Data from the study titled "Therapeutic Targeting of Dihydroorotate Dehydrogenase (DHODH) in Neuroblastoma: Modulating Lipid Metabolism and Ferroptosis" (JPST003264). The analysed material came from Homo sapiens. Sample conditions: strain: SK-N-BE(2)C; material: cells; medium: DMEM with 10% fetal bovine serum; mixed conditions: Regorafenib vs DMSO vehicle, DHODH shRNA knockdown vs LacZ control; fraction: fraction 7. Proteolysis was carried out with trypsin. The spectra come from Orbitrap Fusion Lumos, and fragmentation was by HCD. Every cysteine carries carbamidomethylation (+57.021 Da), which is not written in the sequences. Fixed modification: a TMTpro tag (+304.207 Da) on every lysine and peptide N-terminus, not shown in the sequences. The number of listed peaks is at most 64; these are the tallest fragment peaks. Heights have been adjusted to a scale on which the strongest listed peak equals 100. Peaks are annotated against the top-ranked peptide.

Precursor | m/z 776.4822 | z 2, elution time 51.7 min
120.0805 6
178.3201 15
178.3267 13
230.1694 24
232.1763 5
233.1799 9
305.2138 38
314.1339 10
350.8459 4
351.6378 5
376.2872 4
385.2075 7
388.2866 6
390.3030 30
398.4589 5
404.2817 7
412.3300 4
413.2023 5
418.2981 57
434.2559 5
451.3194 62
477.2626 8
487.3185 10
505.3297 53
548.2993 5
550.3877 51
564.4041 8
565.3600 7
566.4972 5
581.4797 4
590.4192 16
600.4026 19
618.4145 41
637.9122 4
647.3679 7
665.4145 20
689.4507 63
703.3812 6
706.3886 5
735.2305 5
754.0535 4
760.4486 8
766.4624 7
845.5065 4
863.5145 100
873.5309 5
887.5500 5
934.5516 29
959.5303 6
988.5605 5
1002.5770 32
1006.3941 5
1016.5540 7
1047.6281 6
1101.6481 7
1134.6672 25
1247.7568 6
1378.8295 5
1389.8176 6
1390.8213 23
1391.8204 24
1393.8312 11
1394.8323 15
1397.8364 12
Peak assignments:
y1 +K 451.3194
y2 +V 550.3877
y3 +D 665.4145
y4 +T 766.4624
y5 +P 863.5145
y6 +A 934.5516
y7 +L 1047.6281
y8 +S 1134.6672
b1 +I 418.2981
b2 +S 505.3297
b3 +L 618.4145
b4 +A 689.4507
b6 +PT 887.5500
b7 +D 1002.5770
b8 +V 1101.6481
y5-H2O 845.5065
b2-H2O 487.3185
b3-H2O 600.4026
a1 390.3030
a3 590.4192
int PTD 314.1339
int PTDV 413.2023
intact tag 305.2138
Plausible peptides:
  ISLAPTDVK 0.99
Calculated monoisotopic mass: 1550.9529 Da
Matched intensity: 68%
Protein's organism: Homo sapiens
Precursor neutral mass: 1550.950 Da